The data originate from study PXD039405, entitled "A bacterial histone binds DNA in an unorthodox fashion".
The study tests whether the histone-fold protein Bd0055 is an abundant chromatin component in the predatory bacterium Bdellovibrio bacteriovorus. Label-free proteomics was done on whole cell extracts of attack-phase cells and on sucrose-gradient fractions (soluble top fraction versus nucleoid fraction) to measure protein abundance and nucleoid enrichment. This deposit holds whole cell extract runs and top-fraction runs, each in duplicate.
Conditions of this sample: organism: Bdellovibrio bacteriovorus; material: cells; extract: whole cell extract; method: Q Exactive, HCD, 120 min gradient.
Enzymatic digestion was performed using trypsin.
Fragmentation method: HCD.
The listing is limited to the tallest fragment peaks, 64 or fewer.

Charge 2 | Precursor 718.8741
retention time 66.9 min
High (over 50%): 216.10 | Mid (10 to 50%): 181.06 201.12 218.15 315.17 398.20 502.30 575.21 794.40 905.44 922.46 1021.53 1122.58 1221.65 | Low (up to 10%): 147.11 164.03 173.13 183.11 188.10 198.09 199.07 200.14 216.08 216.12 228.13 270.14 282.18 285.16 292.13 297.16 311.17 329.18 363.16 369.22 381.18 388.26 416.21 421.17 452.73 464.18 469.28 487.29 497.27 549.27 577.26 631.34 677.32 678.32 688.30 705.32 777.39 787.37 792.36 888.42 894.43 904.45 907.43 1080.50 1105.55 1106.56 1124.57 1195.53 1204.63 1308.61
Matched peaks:
y1: 147.11
a2: 188.10
b2-H2O: 198.09
b2-NH3: 199.07
y2-H2O: 200.14
y2-NH3: 201.12
b2: 216.10
y2: 218.15
internal QV: 228.13
internal NGI: 285.16
internal QY: 292.13
b3-H2O: 297.16
internal QVT-H2O: 311.17
b3: 315.17
internal QVT: 329.18
y4: 388.26
b4-H2O: 398.20
b4: 416.21
internal QYE: 421.17
y8-H2O^2: 452.73
internal YENG: 464.18
b5-H2O: 497.27
y5: 502.30
y6: 631.34
y7: 794.40
y8-H2O: 904.45
y8-NH3: 905.44
y8: 922.46
y9: 1021.53
y10-NH3: 1105.55
y10-NH3 13C: 1106.56
y10: 1122.58
y11: 1221.65
Match: SQVTVQYENGIAK - 99%
Molecular formula: C62H101N17O22 | Error: +2.0 ppm | Share of listed intensity explained: 82% | Cleavages seen: 10 of 12 | From protein: S-adenosylmethionine synthase (metK, Q6MPK2) | Position in protein: 167-179 | Measured neutral mass: 1435.734 Da | Order not fixed by the main ion series: S1-Q2, G10-I11